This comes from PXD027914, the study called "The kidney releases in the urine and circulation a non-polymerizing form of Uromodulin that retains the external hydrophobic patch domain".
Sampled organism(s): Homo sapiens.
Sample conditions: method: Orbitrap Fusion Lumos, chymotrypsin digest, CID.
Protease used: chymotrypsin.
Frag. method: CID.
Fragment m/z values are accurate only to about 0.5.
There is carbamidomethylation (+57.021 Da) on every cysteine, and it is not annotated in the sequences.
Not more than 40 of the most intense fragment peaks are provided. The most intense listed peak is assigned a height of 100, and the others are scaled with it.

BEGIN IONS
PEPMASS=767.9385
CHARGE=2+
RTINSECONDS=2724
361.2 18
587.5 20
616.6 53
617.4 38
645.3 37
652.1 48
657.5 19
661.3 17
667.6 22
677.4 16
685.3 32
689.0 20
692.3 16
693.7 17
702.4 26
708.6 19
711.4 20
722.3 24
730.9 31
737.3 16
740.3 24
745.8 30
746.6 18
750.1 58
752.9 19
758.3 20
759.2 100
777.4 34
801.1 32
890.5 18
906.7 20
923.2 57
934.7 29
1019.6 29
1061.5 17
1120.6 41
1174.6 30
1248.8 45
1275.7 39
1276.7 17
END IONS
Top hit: TGKGATEITTTITKL
Confidence: 99%
Mods: none
Molecular formula: C66H119N17O24
Calculated mass: 1533.8614 Da
Precursor error: +0.7 ppm
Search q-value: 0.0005
Protein's organism: Bos taurus
Measured neutral mass: 1533.862 Da
Fragment matches: y3 361.2, y11-H2O++ 587.5, b7 645.3, y13++ 689.0, b14++ 702.4, y14-H2O++ 708.6, b8-H2O 740.3, b8 758.3, p-H2O++ 759.2, y7 777.4, y8 890.5, y9 1019.6, b11 1061.5, y10 1120.6, b12 1174.6, y12 1248.8, b13 1275.7, b13 isotope 1276.7